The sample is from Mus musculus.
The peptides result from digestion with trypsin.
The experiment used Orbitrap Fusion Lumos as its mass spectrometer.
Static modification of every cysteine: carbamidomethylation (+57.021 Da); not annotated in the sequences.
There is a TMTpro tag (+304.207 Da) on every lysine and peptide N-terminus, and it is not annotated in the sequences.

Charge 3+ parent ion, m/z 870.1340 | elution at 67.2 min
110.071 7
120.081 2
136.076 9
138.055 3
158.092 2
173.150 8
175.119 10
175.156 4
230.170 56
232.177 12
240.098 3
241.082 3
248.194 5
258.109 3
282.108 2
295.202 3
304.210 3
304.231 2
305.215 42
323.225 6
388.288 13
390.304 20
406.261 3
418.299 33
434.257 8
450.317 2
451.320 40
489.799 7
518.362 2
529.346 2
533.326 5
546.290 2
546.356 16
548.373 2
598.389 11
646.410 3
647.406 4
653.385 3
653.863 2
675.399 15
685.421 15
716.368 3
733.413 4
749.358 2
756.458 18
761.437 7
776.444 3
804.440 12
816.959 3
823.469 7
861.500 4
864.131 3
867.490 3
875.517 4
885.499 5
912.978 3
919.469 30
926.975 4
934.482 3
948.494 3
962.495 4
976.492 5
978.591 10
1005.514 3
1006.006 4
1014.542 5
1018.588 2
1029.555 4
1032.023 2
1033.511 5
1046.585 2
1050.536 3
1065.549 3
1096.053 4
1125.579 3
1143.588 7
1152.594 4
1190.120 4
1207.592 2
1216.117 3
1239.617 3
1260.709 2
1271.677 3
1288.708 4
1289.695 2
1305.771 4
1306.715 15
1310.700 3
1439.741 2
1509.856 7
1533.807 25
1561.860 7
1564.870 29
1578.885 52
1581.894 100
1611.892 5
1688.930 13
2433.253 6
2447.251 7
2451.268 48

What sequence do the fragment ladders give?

Precursor at m/z 870.1340 and 3+, hence neutral mass 2607.380 Da.

y series, C-terminal end first, starting from the mass of water plus a proton (19.018):
y1 451.320: +432.302 = K(+304.21)
y2 598.389: +147.069 = F
y3 685.421: +87.032 = S
y4 756.458: +71.037 = A
y5 885.499: +129.041 = E
y6 1014.542: +129.043 = E
y7 1143.588: +129.046 = E
Taking the last y ion from MH+ leaves 1464.80 = a gap (residues unknown)

b ladder, starting at 1.007 for a proton, read from the N-terminus:
b1 418.299: +417.292 = L/I with the terminal +304.21
b2 546.356: +128.057 = Q
b3 675.399: +129.043 = E
b4 804.440: +129.041 = E
b5 919.469: +115.029 = D
b6 976.492: +57.023 = G
b7 1033.511: +57.019 = G

Joining the ladders at b 1033.511 and y 1143.588: 432.30 = K(+304.21)

Peptide match LQEEDGGKEEEASFK; calc. mass 2607.385 Da. The ladders do not distinguish L from I.

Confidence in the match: secure, 99%
Fragment matches:
305.215 → cleaved tag
451.320 → y1
418.299 → b1
919.469 → b5
390.304 → a1
756.458 → y4
546.356 → b2
685.421 → y3
675.399 → b3
804.440 → b4
598.389 → y2
1143.588 → y7
885.499 → y5
976.492 → b6
1014.542 → y6
1033.511 → b7
1006.006 → b13++
1096.053 → y14++
926.975 → b11++
962.495 → b12++
647.406 → a3
733.413 → b8++
864.131 → precursor-H2O+++
1005.514 → a7
1125.579 → y7-H2O
948.494 → a6
776.444 → a4
816.959 → y9++
867.490 → y5-H2O
518.362 → a2
120.081 → F immonium
1032.023 → y13++